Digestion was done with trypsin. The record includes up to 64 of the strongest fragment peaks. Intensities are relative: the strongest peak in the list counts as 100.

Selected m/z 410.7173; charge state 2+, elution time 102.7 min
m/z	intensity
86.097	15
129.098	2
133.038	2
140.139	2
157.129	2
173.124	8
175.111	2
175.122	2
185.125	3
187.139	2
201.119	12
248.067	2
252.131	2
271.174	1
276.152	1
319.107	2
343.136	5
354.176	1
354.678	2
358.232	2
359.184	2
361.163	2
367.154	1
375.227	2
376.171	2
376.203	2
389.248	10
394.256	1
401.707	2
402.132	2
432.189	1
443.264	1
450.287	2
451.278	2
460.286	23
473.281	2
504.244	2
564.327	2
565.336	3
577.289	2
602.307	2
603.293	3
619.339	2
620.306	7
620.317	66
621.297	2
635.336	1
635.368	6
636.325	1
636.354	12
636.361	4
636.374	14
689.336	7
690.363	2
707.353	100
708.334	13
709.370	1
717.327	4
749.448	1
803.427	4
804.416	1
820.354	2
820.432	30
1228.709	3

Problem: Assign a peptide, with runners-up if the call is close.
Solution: ISC(cam)ATIR (99%)

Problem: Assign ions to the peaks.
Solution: 86.097 (immonium L/I) | 248.067 (int. SC(cam)) | 271.174 (y2-NH3) | 319.107 (int. SC(cam)A) | 354.176 (y6++) | 389.248 (y3) | 432.189 (b4) | 443.264 (y4-NH3) | 460.286 (y4) | 602.307 (y5-H2O) | 603.293 (y5-NH3) | 620.317 (y5) | 689.336 (y6-H2O) | 707.353 (y6) | 820.432 (precursor)